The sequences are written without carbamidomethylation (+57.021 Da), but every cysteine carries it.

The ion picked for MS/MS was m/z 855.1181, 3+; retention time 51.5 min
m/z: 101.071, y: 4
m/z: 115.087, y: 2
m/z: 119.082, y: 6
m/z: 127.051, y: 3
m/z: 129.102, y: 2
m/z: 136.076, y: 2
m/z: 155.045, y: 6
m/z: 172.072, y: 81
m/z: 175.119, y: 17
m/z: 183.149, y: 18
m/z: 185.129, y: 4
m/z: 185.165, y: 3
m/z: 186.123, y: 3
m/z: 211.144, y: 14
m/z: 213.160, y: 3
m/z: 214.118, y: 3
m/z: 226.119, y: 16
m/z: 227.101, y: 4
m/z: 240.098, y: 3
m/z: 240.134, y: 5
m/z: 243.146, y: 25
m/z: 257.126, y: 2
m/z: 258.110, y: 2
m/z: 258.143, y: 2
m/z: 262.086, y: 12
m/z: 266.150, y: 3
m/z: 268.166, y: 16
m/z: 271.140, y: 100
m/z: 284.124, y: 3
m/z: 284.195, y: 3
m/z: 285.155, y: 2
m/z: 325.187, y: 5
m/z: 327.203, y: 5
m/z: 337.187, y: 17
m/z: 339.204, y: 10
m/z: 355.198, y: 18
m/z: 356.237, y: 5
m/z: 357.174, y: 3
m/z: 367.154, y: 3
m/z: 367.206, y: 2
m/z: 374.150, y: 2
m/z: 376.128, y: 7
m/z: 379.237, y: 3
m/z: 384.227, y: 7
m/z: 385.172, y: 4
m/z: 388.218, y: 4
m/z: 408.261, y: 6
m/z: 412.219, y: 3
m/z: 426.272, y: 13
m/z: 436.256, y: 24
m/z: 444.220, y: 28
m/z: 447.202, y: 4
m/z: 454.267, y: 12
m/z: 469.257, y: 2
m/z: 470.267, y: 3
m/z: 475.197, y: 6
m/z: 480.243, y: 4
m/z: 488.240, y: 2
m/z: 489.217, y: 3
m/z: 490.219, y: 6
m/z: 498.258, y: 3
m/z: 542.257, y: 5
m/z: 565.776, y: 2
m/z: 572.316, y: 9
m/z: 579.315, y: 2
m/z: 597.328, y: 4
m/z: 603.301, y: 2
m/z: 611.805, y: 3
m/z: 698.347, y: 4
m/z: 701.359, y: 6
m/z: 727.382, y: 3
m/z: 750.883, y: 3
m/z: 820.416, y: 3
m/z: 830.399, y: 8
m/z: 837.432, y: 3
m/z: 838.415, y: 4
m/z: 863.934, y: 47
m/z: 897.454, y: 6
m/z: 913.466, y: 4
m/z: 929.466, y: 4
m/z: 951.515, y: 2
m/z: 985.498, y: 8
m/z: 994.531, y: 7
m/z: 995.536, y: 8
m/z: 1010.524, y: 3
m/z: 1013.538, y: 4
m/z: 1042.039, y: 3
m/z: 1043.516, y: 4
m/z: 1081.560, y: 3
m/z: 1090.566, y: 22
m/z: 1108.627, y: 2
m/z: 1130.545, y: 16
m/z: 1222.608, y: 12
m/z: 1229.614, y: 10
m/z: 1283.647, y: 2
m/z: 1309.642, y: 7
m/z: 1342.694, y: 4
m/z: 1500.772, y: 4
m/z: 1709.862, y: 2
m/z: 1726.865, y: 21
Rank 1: GNVLPLGSVPEGTIVSNVEEKPGDR
ID confidence: secure
Competing matches: none in contention
Formula: C110H183N31O39
Precursor error: +1.4 ppm
Cleavage: one end was not made by the enzyme
Order not fixed by the main ion series: G1-N2, G7-S8, P10-E11, G12-T13, P22-D24
Ions assigned:
mz,ion
155.045,b2-NH3
172.072,b2
175.119,y1
183.149,LP-CO internal
185.165,VL-CO internal
186.123,NV-CO internal
211.144,LP internal
213.160,VL internal
214.118,NV internal
227.101,PE internal
240.134,EK-H2O internal
243.146,a3
258.143,EK internal
268.166,PLG internal
271.140,b3
284.124,PEG internal
327.203,NVL internal
337.187,EKP-H2O internal
355.198,EKP internal
384.227,b4
385.172,PEGT internal
412.219,EKPG internal
444.220,y4
454.267,PLGSV internal
498.258,PEGTI internal
565.776,y10^2
572.316,y5
597.328,PEGTIV internal
701.359,y6
750.883,y14^2
830.399,y7
863.934,y16^2
913.466,y17^2
929.466,y8
985.498,y19^2
1042.039,y20^2
1043.516,y9
1081.560,y21-H2O^2
1090.566,y21^2
1130.545,y10
1229.614,y11
1342.694,y12
1500.772,y14
1726.865,y16

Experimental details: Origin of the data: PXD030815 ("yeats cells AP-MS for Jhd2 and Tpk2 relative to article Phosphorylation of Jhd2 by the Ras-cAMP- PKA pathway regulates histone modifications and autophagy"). Organism of origin: Saccharomyces cerevisiae. Sample details: material: affinity-purified protein complexes from cell lysate; medium: YPD rich medium; time: grown to OD600 1.0; extract: anti-FLAG or IgG bead affinity purification, on-bead trypsin digest. Proteins were subjected to digestion with trypsin. Mass spectrometer Q Exactive HF, fragmentation HCD.